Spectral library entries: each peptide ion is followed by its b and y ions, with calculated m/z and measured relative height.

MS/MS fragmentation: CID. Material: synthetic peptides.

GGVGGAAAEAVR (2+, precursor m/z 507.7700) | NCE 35
175.119 23 y1;
214.119 11 b3;
271.140 12 b4;
274.187 23 y2;
308.674 1 y6++;
328.162 10 b5;
344.193 3 y7++;
345.224 23 y3;
372.704 1 y8++;
399.199 35 b6;
401.214 10 y9++;
450.749 36 y10++;
470.236 36 b7;
474.267 41 y4;
479.259 18 y11++;
541.273 18 b8;
545.304 79 y5;
616.341 100 y6;
670.315 16 b9;
687.378 28 y7;
741.353 35 b10;
744.400 45 y8;
801.421 68 y9;
840.421 28 b11

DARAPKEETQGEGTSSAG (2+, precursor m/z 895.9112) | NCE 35
321.140 1 y4;
343.172 11 b3;
414.210 15 b4;
479.210 5 y6;
511.262 2 b5;
563.778 2 b10++;
608.252 3 y7;
639.357 18 b6;
640.784 6 y13++;
656.810 3 b12++;
665.274 10 y8;
685.321 4 b13++;
735.845 9 b14++;
768.400 12 b7;
779.361 8 b15++;
793.332 6 y9;
802.879 5 y16++;
822.877 9 b16++;
838.398 100 y17++;
858.395 20 b17++;
998.490 6 b9;
1023.423 2 y11;
1126.549 26 b10;
1152.465 4 y12;
1183.570 6 b11;
1312.613 22 b12;
1369.634 1 b13;
1377.613 8 y14;
1448.650 3 y15

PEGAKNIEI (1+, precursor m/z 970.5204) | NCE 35
284.124 2 b3;
355.161 14 b4;
483.256 37 b5;
597.299 6 b6;
616.366 19 y5;
687.404 3 y6;
710.383 100 b7;
744.425 32 y7;
839.426 99 b8;
873.468 2 y8

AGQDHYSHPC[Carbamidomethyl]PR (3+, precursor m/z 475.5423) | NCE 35
175.119 2 y1;
255.109 2 b5++;
257.124 4 b3;
265.131 80 y4++;
272.172 19 y2;
333.661 9 y5++;
372.151 5 b4;
377.177 5 y6++;
432.202 14 y3;
448.686 85 b8++;
458.708 18 y7++;
497.212 1 b9++;
509.210 5 b5;
527.238 39 y8++;
529.255 100 y4;
577.228 8 b10++;
584.751 25 y9++;
648.781 19 y10++;
666.314 4 y5;
672.274 4 b6;
677.291 11 y11++;
753.346 2 y6;
759.306 4 b7;
896.365 25 b8

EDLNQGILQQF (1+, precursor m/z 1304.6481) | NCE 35
422.203 4 y3;
472.204 2 b4;
535.287 12 y4;
600.262 7 b5;
648.372 6 y5;
657.284 4 b6;
705.393 22 y6;
770.368 41 b7;
833.452 27 y7;
883.452 42 b8;
947.495 21 y8;
1011.511 66 b9;
1060.579 15 y9;
1139.569 100 b10

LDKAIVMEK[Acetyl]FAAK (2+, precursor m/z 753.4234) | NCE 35
289.187 3 y3;
357.213 6 b3;
428.250 22 b4;
436.255 7 y4;
541.334 32 b5;
606.361 15 y5;
639.368 40 y11++;
640.403 31 b6;
680.371 1 b12++;
696.881 7 y12++;
735.404 26 y6;
771.443 9 b7;
866.444 58 y7;
900.486 7 b8;
965.512 100 y8;
1070.591 8 b9;
1078.597 52 y9;
1149.634 39 y10;
1217.660 7 b10;
1277.729 1 y11;
1288.697 11 b11;
1359.734 11 b12

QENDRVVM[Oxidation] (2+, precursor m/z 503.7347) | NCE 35
166.053 100 y1;
258.108 13 b2;
265.122 53 y2;
364.190 11 y3;
375.184 9 y6++;
421.212 9 b7++;
439.705 4 y7++;
487.178 11 b4;
520.291 15 y4;
635.318 11 y5;
742.348 15 b6;
749.361 28 y6;
841.416 49 b7;
878.404 4 y7

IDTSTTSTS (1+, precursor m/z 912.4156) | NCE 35
330.166 9 b3;
496.225 9 y5;
518.246 16 b5;
583.257 61 y6;
619.293 48 b6;
684.305 20 y7;
706.325 52 b7;
799.332 2 y8;
807.373 100 b8

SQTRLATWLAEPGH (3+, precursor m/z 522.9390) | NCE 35
156.077 1 y1;
216.098 2 b2;
255.619 2 y5++;
310.151 21 y3;
312.161 10 y6++;
329.188 2 b6++;
379.711 3 b7++;
405.201 12 y7++;
439.194 22 y4;
455.725 8 y8++;
472.751 22 b8++;
473.247 17 b4;
510.231 100 y5;
529.293 15 b9++;
564.812 38 b10++;
586.331 3 b5;
623.315 24 y6;
625.836 1 y11++;
629.333 14 b11++;
657.368 6 b6;
676.359 9 y12++;
677.859 2 b12++;
706.370 2 b13++;
740.389 2 y13++;
758.416 8 b7;
809.394 4 y7;
910.442 2 y8;
944.495 10 b8;
1057.579 1 b9

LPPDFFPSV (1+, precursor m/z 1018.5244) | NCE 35
302.171 1 y3;
423.224 2 b4;
449.239 4 y4;
570.292 9 b5;
717.361 100 b6;
808.388 9 y7;
814.413 5 b7;
901.445 5 b8;
905.440 23 y8